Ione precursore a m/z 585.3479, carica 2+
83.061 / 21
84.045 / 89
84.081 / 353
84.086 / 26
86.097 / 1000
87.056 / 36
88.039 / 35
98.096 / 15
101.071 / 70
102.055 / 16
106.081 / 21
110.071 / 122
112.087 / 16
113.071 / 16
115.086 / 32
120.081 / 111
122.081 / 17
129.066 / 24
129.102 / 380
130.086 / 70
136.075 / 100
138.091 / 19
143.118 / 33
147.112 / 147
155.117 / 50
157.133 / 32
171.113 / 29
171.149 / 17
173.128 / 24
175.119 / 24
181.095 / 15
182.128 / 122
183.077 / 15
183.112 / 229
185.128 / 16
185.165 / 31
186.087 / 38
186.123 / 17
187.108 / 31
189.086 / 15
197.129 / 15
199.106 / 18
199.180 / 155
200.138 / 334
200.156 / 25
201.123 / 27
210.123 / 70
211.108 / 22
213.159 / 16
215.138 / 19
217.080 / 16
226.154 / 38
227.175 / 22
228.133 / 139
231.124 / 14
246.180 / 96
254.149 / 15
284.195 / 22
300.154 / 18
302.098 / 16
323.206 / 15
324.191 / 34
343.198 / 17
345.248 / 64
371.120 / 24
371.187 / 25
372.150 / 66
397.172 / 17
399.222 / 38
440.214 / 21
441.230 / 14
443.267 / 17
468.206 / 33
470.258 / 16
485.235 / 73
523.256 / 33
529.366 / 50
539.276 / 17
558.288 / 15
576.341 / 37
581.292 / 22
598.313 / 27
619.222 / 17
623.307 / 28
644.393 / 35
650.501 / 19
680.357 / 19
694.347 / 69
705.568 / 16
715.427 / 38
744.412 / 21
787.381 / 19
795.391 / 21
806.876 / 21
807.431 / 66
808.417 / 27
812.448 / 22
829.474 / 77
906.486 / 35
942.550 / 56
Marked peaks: {"147.112": "y1 +K", "246.180": "y2 +V", "345.248": "y3 +V", "529.366": "y5 +AI", "644.393": "y6 +D", "715.427": "y7 +A", "829.474": "y8 +N", "942.550": "y9 +L", "228.133": "b2 +QV", "129.102": "y1-H2O", "130.086": "y1-NH3", "812.448": "y8-NH3", "210.123": "b2-H2O", "211.108": "b2-NH3", "323.206": "b3-H2O", "324.191": "b3-NH3", "623.307": "b6-H2O", "694.347": "b7-H2O", "807.431": "b8-H2O", "808.417": "b8-NH3", "101.071": "a1", "200.138": "a2", "576.341": "prec-H2O(2+)", "157.133": "int. AI-CO", "185.128": "int. AI", "185.165": "int. VL-CO", "186.087": "int. NA", "213.159": "int. VL", "284.195": "int. AIV", "300.154": "int. DAI", "372.150": "int. NADA", "399.222": "int. DAIV", "84.045": "immonium Q-NH3", "84.081": "immonium K-NH3", "86.097": "immonium L/I", "87.056": "immonium N", "88.039": "immonium D"}
Possible peptides:
* QVLNADAIVVK (confidence 0.99)
Mods: none
Calculated mass: 1168.6816 Da
Matched intensity: 64%
Cleavages seen: 8 of 10
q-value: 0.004
Protein's organism: Homo sapiens

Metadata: The sample was sourced from Homo sapiens. The sample: material: kidney tumour tissue; clinical group: renal cell carcinoma; extract: HLA class I immunopeptides (W6/32 immunoprecipitation); fraction: 2. Which protease was used? None; the peptides were measured undigested. Spectra were acquired on Q Exactive HF.